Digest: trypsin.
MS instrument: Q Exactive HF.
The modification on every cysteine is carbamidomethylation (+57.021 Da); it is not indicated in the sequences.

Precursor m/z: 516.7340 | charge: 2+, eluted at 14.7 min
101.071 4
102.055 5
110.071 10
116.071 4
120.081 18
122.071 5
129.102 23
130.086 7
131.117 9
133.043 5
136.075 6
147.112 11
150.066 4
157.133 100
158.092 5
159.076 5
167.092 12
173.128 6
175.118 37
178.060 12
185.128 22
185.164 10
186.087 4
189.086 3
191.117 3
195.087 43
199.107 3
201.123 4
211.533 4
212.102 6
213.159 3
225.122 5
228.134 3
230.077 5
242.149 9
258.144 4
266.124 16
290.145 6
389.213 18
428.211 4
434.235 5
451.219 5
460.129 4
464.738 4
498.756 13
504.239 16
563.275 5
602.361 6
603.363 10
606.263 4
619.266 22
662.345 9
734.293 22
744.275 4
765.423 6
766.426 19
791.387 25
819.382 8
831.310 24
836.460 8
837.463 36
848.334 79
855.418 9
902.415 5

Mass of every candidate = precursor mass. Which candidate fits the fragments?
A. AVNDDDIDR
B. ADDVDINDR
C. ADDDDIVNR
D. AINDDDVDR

D: AINDDDVDR.

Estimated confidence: 99%
Peaks accounted for:
m/z 175.12: y1
m/z 290.15: y2
m/z 389.21: y3
m/z 504.24: y4
m/z 619.27: y5
m/z 734.29: y6
m/z 848.33: y7
m/z 185.13: b2
m/z 158.09: y1-NH3
m/z 831.31: y7-NH3
m/z 157.13: a2
m/z 228.13: int(IN)
m/z 230.08: int(ND)
m/z 460.13: int(NDDD)